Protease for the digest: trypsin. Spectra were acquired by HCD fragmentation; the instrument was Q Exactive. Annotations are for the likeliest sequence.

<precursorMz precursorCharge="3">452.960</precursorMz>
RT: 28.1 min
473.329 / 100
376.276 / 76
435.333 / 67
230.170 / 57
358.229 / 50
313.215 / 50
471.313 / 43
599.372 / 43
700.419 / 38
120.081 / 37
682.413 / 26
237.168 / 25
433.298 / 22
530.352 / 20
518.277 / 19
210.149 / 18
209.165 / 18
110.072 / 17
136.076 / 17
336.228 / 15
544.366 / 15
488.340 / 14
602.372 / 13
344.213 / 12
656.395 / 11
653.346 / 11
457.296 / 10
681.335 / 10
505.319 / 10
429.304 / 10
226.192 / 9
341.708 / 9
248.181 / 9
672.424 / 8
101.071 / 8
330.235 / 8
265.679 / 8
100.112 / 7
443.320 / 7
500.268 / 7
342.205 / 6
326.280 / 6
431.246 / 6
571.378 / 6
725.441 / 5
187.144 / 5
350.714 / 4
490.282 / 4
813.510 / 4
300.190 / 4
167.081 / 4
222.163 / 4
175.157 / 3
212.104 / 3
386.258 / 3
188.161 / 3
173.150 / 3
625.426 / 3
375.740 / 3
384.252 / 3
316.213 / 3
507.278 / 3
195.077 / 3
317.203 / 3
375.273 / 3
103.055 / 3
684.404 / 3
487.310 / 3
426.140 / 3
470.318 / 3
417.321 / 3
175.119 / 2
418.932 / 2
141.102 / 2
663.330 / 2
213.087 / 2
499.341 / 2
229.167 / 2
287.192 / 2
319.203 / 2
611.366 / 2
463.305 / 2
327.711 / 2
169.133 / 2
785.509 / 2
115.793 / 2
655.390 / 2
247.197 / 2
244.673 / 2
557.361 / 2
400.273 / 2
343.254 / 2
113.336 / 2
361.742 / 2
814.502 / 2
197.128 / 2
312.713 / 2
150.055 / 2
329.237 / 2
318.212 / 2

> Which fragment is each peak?
y1 +K(+229.16)	376.276
y2 +P	473.329
y2++	237.168
y3 +A	544.366
b1 +(+229.16)-Q	358.229
b2 +L	471.313
b3 +Q	599.372
b4 +T	700.419
b5 +L	813.510
b4-H2O	682.413
a1	330.235
a2	443.320
a3	571.378
a4	672.424
a5	785.509
Imm-Q	101.071
whole tag	230.170

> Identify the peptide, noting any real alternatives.
(+229.16)-QLQTLAPK(+229.16)
ID confidence: high

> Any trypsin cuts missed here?
No, none.

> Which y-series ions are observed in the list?
y1, y2 and y3.